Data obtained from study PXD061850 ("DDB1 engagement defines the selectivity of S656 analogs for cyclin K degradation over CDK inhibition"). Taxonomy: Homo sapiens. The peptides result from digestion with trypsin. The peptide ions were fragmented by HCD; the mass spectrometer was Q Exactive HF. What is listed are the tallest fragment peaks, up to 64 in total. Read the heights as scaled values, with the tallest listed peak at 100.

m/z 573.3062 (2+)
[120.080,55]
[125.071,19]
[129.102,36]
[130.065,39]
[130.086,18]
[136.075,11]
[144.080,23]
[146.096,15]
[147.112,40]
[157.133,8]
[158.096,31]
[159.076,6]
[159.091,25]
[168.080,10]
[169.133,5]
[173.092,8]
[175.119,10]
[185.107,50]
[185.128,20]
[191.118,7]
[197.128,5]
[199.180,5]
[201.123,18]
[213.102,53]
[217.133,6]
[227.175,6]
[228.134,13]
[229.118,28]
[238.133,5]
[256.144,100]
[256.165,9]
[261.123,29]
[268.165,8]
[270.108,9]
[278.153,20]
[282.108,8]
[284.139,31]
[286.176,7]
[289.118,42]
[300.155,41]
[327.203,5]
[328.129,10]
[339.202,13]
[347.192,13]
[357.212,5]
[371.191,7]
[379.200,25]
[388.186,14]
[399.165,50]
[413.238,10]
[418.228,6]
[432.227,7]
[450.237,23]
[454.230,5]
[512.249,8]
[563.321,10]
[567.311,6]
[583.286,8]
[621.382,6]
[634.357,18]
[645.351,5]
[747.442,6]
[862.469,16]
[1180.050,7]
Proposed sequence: (+26)-AWDIAIATMK
Probability correct: 90%
PTMs: an acetaldehyde adduct on the N-terminus | Theoretical neutral mass: 1144.5951 Da | Mass error: +2.4 ppm | Explained intensity: 47% | Backbone bonds with an ion: 8 of 9 | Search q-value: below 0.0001 | Precursor neutral mass: 1144.598 Da
Annotation: 129.102 y1-H2O, 130.086 y1-NH3, 147.112 y1, 159.091 immonium W, 256.144 a2, 256.165 int. AIA, 261.123 y2-NH3, 268.165 int. IAT-H2O, 278.153 y2, 284.139 b2, 286.176 int. IAT, 300.155 int. DIA, 357.212 int. AIAT, 379.200 y3, 399.165 b3, 413.238 int. DIAI, 432.227 y4-H2O, 450.237 y4, 512.249 b4, 563.321 y5, 583.286 b5, 634.357 y6, 747.442 y7, 862.469 y8